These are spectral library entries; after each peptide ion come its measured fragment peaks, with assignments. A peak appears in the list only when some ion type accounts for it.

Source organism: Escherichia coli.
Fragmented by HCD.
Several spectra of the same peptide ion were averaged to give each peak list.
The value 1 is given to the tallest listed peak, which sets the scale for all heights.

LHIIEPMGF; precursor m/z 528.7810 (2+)
84.045,0.075 imm(E-H2O);
86.097,0.736 imm(L/I);
102.055,0.094 imm(E);
104.053,0.154 imm(M);
110.072,0.123 imm(H);
120.081,0.916 imm(F);
166.086,1.000 y1;
199.180,0.077 int II-CO;
201.105,0.091 int PM-CO;
223.107,0.694 y2;
223.155,0.080 a2;
227.102,0.074 int EP;
227.175,0.068 int II;
229.100,0.084 int PM;
251.150,0.534 b2;
364.234,0.521 b3;
451.201,0.057 y4;
477.318,0.136 b4;
493.276,0.082 int HIIE;
606.360,0.355 b5
Estimated probability: 99%

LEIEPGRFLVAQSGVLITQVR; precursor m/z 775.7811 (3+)
175.119,0.330 y1;
200.103,0.097 int AQ;
200.139,0.069 int QV-CO;
215.139,0.972 a2;
216.098,0.111 int QS;
225.123,0.075 b2-H2O;
228.134,0.126 int QV;
274.187,0.079 y2;
356.217,0.258 b3;
402.245,0.142 y3;
485.258,0.157 b4;
503.293,0.676 y4;
616.377,0.726 y5;
670.403,0.110 int PGRFLV;
729.460,1.000 y6;
828.530,0.260 y7;
885.550,0.659 y8;
912.530,0.130 y17-NH3^2;
921.041,0.351 y17^2;
942.500,0.090 b8;
972.583,0.812 y9;
985.570,0.067 y18^2;
1027.590,0.102 a9;
1042.102,0.183 y19^2;
1055.580,0.174 b9;
1100.639,0.218 y10;
1126.659,0.086 a10;
1154.659,0.279 b10;
1171.685,0.202 y11;
1225.695,0.279 b11;
1353.750,0.091 b12
Estimated probability: 99%